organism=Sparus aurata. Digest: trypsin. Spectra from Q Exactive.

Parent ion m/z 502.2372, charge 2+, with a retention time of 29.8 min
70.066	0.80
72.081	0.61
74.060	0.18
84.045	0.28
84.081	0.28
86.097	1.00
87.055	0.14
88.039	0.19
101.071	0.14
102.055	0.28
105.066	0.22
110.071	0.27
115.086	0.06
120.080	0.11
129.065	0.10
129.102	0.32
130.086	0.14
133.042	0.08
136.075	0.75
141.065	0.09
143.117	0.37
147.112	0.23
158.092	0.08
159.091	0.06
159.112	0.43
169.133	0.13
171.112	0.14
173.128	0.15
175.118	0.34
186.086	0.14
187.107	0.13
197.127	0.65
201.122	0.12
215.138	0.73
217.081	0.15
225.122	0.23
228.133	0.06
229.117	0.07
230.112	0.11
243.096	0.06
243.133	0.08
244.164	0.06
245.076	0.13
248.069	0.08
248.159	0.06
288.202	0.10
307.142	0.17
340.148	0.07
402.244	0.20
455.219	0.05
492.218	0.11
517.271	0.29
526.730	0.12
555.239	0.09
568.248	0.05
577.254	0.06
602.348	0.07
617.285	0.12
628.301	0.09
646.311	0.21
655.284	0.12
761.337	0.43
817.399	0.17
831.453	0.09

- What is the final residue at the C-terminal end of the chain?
  It is arginine (R).

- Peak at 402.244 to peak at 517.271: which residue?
  The gap is 115.027, which matches aspartate (D), residue mass 115.027.

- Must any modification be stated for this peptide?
  No reportable modification.

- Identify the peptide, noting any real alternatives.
  1. ELDEDNIR, 99%

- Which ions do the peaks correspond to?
  84.045 imm. E-H2O, 86.097 imm. L/I, 87.055 imm. N, 88.039 imm. D, 102.055 a1, 158.092 y1-NH3, 175.118 y1, 215.138 a2, 225.122 b2-H2O, 243.133 b2, 288.202 y2, 340.148 b3-H2O, 402.244 y3, 517.271 y4, 628.301 y5-H2O, 646.311 y5, 761.337 y6

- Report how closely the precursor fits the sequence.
  m/z (calc) = 502.2382; error = -1.9 ppm.

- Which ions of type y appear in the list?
  y1, y2, y3, y4, y5 and y6.

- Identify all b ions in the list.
  b2.

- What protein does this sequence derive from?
  Coactosin-like protein (COTL1, A0A671UQZ4), residues 119 to 126.